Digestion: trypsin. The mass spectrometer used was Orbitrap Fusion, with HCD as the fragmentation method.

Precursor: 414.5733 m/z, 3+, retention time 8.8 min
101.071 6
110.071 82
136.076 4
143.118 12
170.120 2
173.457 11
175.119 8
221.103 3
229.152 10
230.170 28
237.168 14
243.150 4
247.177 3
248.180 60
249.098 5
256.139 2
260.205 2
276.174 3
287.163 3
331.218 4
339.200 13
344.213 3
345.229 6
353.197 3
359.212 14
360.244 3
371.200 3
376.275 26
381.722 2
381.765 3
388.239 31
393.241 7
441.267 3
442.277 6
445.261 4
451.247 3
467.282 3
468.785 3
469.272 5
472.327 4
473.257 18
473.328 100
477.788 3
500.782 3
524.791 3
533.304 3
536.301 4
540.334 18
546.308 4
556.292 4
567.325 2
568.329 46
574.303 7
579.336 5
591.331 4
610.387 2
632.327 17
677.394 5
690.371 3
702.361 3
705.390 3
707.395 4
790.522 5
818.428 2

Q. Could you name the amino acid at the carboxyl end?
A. Lysine (K).

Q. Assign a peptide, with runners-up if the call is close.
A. [+229.1629]-GTPM[+15.9949]HPK[+229.1629] (0.95)

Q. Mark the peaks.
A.
mz,ion
473.328,y2
110.071,immonium H
568.329,b4-CH4SO
388.239,b2
230.170,intact tag
376.275,y1
632.327,b4
237.168,y2++
393.241,prec-CH4SO+++
705.390,b5-CH4SO
360.244,a2
467.282,b3-H2O
610.387,y3

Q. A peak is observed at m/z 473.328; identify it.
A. Ion y2 is the peak at m/z 473.328: the last 2 residues (PK), charge 1+.

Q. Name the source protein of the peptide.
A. Membrane metallo-endopeptidase-like 1 (MMEL1, Q495T6), residues 767 to 773.

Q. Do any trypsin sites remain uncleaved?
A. Missed cleavages: none.

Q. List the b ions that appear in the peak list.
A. b2 and b4.